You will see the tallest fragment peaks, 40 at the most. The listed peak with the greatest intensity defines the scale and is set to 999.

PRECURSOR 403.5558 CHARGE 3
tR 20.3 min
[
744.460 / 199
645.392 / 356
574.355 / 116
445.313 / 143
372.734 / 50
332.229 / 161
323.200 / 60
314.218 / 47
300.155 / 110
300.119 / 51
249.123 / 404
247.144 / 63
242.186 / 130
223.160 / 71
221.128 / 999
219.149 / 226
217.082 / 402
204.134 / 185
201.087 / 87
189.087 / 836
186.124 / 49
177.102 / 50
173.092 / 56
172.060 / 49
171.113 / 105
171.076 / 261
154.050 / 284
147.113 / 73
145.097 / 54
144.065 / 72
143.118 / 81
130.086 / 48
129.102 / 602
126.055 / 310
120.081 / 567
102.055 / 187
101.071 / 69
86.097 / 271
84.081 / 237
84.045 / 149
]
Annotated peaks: 147.11 y1, 204.13 y2, 332.23 y3, 445.31 y4, 223.16 y4(2+), 574.36 y5, 645.39 y6, 323.20 y6(2+), 744.46 y7, 372.73 y7(2+), 217.08 b2, 129.10 y1-H2O, 130.09 y1-NH3, 186.12 y2-H2O, 314.22 y3-H2O, 300.12 b3-H2O, 189.09 a2, 143.12 internal VA-CO, 171.11 internal VA, 173.09 internal AE-CO, 201.09 internal AE, 219.15 internal FV-CO, 221.13 internal TF-CO, 242.19 internal LK, 247.14 internal FV, 249.12 internal TF, 300.16 internal VAE, 84.05 imm. E-H2O, 84.08 imm. K-NH3, 86.10 imm. L/I, 102.06 imm. E, 120.08 imm. F
Interpretation: SETFVAELKGK (0.99)
Modifications: none; Theoretical neutral mass: 1207.6449 Da; Precursor error: +0.6 ppm; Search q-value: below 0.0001; Protein match: Malate dehydrogenase (mdh, B6EL39); Protein positions: 154-164; Order taken from the database: S1-E2, T3-F4

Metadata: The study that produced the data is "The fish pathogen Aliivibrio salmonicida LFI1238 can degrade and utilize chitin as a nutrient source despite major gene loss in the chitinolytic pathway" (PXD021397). Species sampled: Aliivibrio salmonicida LFI1238. Experimental condition: strain: LFI1238; medium: minimal medium with 1% beta-chitin as sole carbon source; time: mid-exponential phase. Protease used: trypsin. The measurements used Q Exactive as the mass spectrometer and HCD for fragmentation.